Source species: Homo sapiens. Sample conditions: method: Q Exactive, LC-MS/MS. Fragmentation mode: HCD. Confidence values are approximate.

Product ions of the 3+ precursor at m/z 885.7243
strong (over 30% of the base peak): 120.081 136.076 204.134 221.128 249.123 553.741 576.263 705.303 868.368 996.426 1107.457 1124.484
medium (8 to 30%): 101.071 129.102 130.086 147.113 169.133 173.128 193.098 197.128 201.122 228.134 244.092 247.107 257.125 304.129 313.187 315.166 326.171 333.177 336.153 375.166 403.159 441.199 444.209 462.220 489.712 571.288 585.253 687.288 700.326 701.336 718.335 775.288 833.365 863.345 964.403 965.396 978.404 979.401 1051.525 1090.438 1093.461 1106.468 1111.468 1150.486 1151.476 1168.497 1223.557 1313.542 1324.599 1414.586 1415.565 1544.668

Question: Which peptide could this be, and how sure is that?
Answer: TFSGPVEDMFGYTVQQYENEEGK [99%]

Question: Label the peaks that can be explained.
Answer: 136.076 -> Y immonium; 221.128 -> a2; 868.368 -> y7; 120.081 -> F immonium; 1124.484 -> y9; 1107.457 -> y9-NH3; 576.263 -> y5; 996.426 -> y8; 204.134 -> y2; 249.123 -> b2; 705.303 -> y6; 553.741 -> y9-H2O 2+; 979.401 -> y8-NH3; 129.102 -> y1-H2O; 333.177 -> y3; 1223.557 -> y10; 173.128 -> int(TV-CO); 1324.599 -> y11; 1168.497 -> b11; 315.166 -> y3-H2O; 201.122 -> int(TV); 101.071 -> Q immonium; 1414.586 -> b13-H2O; 687.288 -> y6-H2O; 147.113 -> y1; 462.220 -> y4; 228.134 -> int(VQ); 257.125 -> int(QQ); 1106.468 -> y9-H2O; 441.199 -> int(PVED); 571.288 -> b6-H2O; 326.171 -> int(PVE); 833.365 -> b8; 169.133 -> int(PV-CO); 964.403 -> b9; 375.166 -> b4-H2O; 1111.468 -> b10; 718.335 -> b7; 197.128 -> int(PV); 489.712 -> y8-H2O 2+; 1313.542 -> b12-H2O; 1150.486 -> b11-H2O; 700.326 -> b7-H2O; 336.153 -> b3; 130.086 -> y1-NH3; 244.092 -> int(EN); 444.209 -> y4-H2O; 1093.461 -> b10-H2O

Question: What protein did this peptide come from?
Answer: Integrin alpha-1 (ITGA1, P56199), residues 38 to 60.

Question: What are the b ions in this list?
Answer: b2, b3, b7, b8, b9, b10 and b11.

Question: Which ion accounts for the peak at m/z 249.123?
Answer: Ion b2 is the peak at m/z 249.123: the first 2 residues (TF), charge 1+.

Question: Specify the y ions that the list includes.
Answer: y1, y2, y3, y4, y5, y6, y7, y8, y9, y10 and y11.